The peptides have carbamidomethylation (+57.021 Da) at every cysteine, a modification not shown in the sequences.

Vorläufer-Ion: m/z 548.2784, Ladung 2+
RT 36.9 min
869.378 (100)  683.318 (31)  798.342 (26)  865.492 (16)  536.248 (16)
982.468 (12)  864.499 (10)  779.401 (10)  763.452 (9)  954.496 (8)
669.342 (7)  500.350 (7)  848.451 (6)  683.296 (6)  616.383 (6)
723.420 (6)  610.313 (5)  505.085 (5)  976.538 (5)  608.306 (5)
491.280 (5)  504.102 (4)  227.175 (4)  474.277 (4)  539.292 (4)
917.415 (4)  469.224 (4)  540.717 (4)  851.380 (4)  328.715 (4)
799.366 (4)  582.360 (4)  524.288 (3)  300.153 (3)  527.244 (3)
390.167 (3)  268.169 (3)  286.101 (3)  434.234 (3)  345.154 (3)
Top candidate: LLADFTEMR (0.99)
Mods: none
Formula: C48H78N12O15S
Share of listed intensity explained: 53%
Bond coverage: 5 of 8
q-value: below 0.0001
From protein: GntR-family transcriptional regulator (CCNA_00824, A0A0H3C5M5)
Annotation: 227.18 b2+ | 300.15 LAD internal | 536.25 y4+ | 683.32 y5+ | 798.34 y6+ | 851.38 y7-H2O+ | 869.38 y7+ | 982.47 y8+

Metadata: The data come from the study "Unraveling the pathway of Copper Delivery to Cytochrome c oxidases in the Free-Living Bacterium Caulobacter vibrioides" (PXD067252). The sample was obtained from Caulobacter vibrioides NA1000. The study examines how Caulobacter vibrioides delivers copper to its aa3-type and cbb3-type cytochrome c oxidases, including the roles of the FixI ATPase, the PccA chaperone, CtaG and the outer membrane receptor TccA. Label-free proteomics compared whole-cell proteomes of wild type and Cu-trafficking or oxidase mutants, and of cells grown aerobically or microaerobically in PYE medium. Sample details: strain: NA1000; material: whole cells. Digestion of the proteins employed trypsin. These spectra were measured on timsTOF Pro.